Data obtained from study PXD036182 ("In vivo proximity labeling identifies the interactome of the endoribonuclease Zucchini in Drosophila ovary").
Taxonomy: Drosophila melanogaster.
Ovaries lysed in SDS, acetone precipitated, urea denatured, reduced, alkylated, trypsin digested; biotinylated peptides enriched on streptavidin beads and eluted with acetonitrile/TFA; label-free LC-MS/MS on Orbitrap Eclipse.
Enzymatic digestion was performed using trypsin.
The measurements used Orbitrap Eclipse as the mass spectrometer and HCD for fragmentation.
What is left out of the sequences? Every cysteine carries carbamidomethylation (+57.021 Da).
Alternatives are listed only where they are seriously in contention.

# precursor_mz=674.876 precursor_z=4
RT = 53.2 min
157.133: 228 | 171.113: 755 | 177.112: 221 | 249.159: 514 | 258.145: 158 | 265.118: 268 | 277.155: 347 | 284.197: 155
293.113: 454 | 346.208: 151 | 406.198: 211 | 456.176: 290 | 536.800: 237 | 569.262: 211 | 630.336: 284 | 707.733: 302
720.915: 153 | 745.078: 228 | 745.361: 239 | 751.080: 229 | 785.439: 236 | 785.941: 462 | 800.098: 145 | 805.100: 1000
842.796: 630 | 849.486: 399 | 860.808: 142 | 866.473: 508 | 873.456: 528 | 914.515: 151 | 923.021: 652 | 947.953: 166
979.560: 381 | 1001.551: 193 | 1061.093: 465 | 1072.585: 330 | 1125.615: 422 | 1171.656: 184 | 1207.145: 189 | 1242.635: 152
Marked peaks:
346.21 → y3
630.34 → y5
745.36 → y6
873.46 → y7
1001.55 → y8
1072.59 → y9
536.80 → y9^2
1171.66 → y10
720.92 → y13^2
785.44 → y14^2
849.49 → y15^2
923.02 → y16^2
979.56 → y17^2
1061.09 → y18^2
707.73 → y18^3
1125.62 → y19^2
1207.15 → y20^2
805.10 → y20^3
842.80 → y21^3
866.47 → y22^3
171.11 → b2
284.20 → b3
258.15 → y2-NH3
914.52 → y16-NH3^2
249.16 → internal IY-CO
265.12 → internal YE-CO
277.16 → internal IY
293.11 → internal YE
406.20 → internal IYE
456.18 → internal YEY
569.26 → internal IYEY
First choice: VAIYEYLFKEGVIVAKKDFHAQK (confident, 99%)
Share of listed intensity explained: 85%
Bonds covered: 17 of 22
Measured neutral mass: 2695.475 Da
Order not shown by the fragments: G11-I13, F19-H20, A21-K23